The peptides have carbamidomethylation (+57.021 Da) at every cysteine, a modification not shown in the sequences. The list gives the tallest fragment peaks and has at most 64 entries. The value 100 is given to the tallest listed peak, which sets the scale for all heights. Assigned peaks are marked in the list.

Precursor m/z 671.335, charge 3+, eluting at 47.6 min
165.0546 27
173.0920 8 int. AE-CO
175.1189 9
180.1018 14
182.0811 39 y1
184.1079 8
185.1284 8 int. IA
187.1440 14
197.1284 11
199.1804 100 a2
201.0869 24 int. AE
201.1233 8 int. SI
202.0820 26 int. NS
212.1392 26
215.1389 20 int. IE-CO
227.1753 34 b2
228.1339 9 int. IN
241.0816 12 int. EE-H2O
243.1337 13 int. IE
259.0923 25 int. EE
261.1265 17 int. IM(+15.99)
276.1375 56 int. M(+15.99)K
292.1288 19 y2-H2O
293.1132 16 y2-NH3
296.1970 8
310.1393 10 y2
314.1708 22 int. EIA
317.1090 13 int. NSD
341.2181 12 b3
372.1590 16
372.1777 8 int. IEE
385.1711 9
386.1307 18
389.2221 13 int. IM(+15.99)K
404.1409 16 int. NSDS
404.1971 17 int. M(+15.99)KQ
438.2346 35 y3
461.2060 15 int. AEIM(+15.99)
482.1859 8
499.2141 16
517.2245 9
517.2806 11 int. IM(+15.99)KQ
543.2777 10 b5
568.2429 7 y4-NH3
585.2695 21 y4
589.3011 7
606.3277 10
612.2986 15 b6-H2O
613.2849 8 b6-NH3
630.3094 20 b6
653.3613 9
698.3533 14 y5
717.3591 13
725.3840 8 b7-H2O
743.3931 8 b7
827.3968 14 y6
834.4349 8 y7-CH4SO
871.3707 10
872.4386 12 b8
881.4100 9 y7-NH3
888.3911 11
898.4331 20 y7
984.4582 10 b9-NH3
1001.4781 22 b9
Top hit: IINSDSIEEIAEIM(+15.99)KQY
Match confidence: very high, 99%
Alternative assignments: n/a
Molecular formula: C87H142N20O32S | Calculated mass: 2010.9820 Da | Explained intensity: 76% | Bond coverage: 14 of 16 | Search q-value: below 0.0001 | Protein's organism: Aliivibrio salmonicida | Precursor neutral mass: 2010.983 Da | Residues whose order the peaks leave open: S4-D5

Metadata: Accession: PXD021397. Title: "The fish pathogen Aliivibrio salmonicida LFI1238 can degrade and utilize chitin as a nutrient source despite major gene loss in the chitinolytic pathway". This sample is of Aliivibrio salmonicida LFI1238 origin. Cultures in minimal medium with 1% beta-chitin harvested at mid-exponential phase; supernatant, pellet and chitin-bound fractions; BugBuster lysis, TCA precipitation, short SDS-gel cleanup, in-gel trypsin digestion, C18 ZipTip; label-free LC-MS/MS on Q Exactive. The sample: strain: LFI1238; medium: minimal medium with 1% beta-chitin as sole carbon source; time: mid-exponential phase. The sample was digested using trypsin. These are HCD spectra acquired on Q Exactive.